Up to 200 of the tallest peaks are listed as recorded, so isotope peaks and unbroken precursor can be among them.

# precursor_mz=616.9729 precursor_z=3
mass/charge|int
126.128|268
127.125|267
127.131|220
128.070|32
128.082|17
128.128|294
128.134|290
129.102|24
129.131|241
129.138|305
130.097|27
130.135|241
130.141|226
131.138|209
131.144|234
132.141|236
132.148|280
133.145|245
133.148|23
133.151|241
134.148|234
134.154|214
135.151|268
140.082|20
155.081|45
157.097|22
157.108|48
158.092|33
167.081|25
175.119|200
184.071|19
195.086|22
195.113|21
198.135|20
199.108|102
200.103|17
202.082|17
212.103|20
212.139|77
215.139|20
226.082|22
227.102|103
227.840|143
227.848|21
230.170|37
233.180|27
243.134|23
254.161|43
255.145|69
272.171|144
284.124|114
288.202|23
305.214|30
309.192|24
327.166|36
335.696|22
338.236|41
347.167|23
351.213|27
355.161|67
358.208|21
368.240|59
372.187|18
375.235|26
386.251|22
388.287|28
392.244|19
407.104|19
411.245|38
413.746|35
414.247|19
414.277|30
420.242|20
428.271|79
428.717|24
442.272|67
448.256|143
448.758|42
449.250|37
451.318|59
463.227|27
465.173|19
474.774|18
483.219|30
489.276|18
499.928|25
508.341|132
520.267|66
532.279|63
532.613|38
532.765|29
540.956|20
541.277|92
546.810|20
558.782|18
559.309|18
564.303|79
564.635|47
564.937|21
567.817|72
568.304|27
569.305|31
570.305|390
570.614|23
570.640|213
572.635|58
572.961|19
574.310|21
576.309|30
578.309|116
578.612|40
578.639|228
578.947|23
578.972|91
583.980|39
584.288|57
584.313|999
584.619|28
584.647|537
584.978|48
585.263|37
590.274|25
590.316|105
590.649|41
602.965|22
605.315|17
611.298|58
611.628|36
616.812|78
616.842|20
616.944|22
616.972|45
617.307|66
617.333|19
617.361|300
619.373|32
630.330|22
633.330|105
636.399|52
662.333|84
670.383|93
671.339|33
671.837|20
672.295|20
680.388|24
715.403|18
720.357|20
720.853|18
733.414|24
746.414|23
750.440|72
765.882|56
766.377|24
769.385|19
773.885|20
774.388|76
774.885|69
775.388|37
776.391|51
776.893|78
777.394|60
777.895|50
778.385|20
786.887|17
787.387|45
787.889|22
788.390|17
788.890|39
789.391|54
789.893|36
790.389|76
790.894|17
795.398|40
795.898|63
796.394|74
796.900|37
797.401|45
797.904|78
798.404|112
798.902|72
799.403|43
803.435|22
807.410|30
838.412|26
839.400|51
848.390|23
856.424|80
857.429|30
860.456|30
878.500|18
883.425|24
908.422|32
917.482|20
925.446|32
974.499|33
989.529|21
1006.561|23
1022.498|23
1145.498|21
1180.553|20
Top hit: (+304.21)-HLDRS(+79.97)PESDRPR
How sure: 99%
Not ruled out: none found
PTMs: a TMTpro tag on the N-terminus and phosphorylation on S5; Theoretical neutral mass: 1847.8964 Da; Precursor mass error: +0.2 ppm; Intensity explained: 54%; Backbone bonds with an ion: 8 of 11; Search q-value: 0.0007; Species: Homo sapiens; Precursor neutral mass: 1847.897 Da; Residues whose order the peaks leave open: L2-D3, P6-E7, S8-D9
Ions assigned: 126.128 is reporter ion, 127.125 is reporter ion, 127.131 is reporter ion, 128.128 is reporter ion, 128.134 is reporter ion, 129.131 is reporter ion, 129.138 is reporter ion, 130.135 is reporter ion, 130.141 is reporter ion, 131.138 is reporter ion, 131.144 is reporter ion, 132.141 is reporter ion, 132.148 is reporter ion, 133.145 is reporter ion, 133.148 is reporter ion, 133.151 is reporter ion, 134.148 is reporter ion, 134.154 is reporter ion, 135.151 is reporter ion, 157.108 is y1-H2O, 158.092 is y1-NH3, 175.119 is y1, 254.161 is y2-H2O, 255.145 is y2-NH3, 272.171 is y2, 305.214 is whole tag, 335.696 is b3++, 411.245 is y3-NH3, 413.746 is b4++, 414.247 is b4++ M+1, 414.277 is a1, 428.271 is y3, 428.717 is y7++, 442.272 is b1, 448.256 is b5-H3PO4++, 448.758 is b5-H3PO4++ M+1, 463.227 is y8-H3PO4++, 541.277 is y9-H3PO4++, 584.313 is parent-H3PO4+++, 584.647 is parent-H3PO4+++ M+1, 584.978 is parent-H3PO4+++ M+2, 585.263 is internal-PESDR, 611.298 is parent-NH3+++, 611.628 is parent-NH3+++ M+1, 616.972 is parent+++, 617.307 is parent+++ M+1, 630.330 is y5, 662.333 is b9-H3PO4++, 670.383 is b3, 838.412 is y7-H2O, 839.400 is y7-NH3, 856.424 is y7, 857.429 is y7 M+1, 925.446 is y8-H3PO4

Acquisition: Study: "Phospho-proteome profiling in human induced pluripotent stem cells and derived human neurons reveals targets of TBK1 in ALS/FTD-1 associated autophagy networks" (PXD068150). In terms of species, the sample is from Homo sapiens. Experimental condition: method: TMTpro 18-plex, Orbitrap HCD MS2. Proteolysis was carried out with trypsin. Peptides were fragmented with HCD.